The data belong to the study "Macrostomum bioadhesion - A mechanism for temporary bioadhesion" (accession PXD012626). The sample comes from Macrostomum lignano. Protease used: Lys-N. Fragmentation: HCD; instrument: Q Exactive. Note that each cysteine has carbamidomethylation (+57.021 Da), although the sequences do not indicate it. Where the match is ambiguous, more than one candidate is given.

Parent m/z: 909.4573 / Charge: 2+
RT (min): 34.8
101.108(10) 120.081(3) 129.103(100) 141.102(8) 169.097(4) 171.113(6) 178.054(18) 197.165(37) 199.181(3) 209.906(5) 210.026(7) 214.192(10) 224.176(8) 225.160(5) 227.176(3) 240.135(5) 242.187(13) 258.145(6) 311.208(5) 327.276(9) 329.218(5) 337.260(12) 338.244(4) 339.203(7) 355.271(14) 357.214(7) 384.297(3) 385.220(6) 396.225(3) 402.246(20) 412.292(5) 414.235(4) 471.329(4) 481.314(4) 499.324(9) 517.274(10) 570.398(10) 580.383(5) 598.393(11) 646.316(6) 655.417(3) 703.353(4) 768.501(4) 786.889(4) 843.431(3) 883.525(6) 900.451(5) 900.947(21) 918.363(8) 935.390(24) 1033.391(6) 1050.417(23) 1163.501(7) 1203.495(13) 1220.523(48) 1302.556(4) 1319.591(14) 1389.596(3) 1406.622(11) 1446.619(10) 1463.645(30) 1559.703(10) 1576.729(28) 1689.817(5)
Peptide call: KILGSVGIDCEEDRLN (prob. 0.99)
Mass error: +0.6 ppm | Intensity explained: 70% | Precursor neutral mass: 1816.900 Da
Ions assigned:
| m/z | ion |
|---|---|
| 101.11 | a1 |
| 171.11 | LG internal |
| 199.18 | IL-CO internal |
| 214.19 | a2 |
| 224.18 | b2-H2O |
| 225.16 | b2-NH3 |
| 227.18 | IL internal |
| 240.14 | LGS-H2O internal |
| 242.19 | b2 |
| 258.15 | LGS internal |
| 327.28 | a3 |
| 337.26 | b3-H2O |
| 338.24 | b3-NH3 |
| 355.27 | b3 |
| 357.21 | LGSV internal |
| 384.30 | a4 |
| 385.22 | y3-NH3 |
| 402.25 | y3 |
| 412.29 | b4 |
| 471.33 | a5 |
| 481.31 | b5-H2O |
| 499.32 | b5 |
| 517.27 | y4 |
| 570.40 | a6 |
| 580.38 | b6-H2O |
| 598.39 | b6 |
| 646.32 | y5 |
| 655.42 | b7 |
| 768.50 | b8 |
| 786.89 | b14(2+) |
| 843.43 | b15(2+) |
| 883.53 | b9 |
| 900.45 | p-H2O(2+) |
| 900.95 | p-NH3(2+) |
| 918.36 | y7-NH3 |
| 935.39 | y7 |
| 1033.39 | y8-NH3 |
| 1050.42 | y8 |
| 1163.50 | y9 |
| 1203.50 | y10-NH3 |
| 1220.52 | y10 |
| 1302.56 | y11-NH3 |
| 1319.59 | y11 |
| 1389.60 | y12-NH3 |
| 1406.62 | y12 |
| 1446.62 | y13-NH3 |
| 1463.65 | y13 |
| 1559.70 | y14-NH3 |
| 1576.73 | y14 |
| 1689.82 | y15 |